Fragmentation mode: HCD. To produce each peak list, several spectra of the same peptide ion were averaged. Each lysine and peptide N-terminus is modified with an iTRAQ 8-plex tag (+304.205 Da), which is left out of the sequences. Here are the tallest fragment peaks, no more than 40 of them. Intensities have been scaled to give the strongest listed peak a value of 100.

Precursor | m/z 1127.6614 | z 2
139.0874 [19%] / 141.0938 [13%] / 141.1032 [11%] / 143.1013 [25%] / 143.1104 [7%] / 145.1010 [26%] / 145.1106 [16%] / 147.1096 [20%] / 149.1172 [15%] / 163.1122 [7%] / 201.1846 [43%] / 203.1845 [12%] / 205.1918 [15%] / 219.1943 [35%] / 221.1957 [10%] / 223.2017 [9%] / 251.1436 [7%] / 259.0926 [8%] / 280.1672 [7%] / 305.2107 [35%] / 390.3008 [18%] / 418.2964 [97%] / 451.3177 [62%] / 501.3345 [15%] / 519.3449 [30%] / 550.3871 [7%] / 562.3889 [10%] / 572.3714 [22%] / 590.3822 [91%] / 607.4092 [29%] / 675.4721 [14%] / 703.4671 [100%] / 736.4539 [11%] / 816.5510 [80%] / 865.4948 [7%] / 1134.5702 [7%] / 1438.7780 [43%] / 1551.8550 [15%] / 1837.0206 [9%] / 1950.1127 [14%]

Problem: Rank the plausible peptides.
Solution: ITAILPVTEFEEGVK
Match probability: 99%
Lower-ranked matches: none in contention

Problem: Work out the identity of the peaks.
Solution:
y1 451.3177
y2 550.3871
y3 607.4092
y4 736.4539
y5 865.4948
y10 1438.7780
y11 1551.8550
y14 1837.0206
b1 418.2964
b2 519.3449
b3 590.3822
b4 703.4671
b5 816.5510
b2-H2O 501.3345
b3-H2O 572.3714
a1 390.3008
a3 562.3889
a4 675.4721
internal-EE 259.0926
cleaved tag 305.2107

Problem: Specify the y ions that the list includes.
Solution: y1, y2, y3, y4, y5, y10, y11 and y14.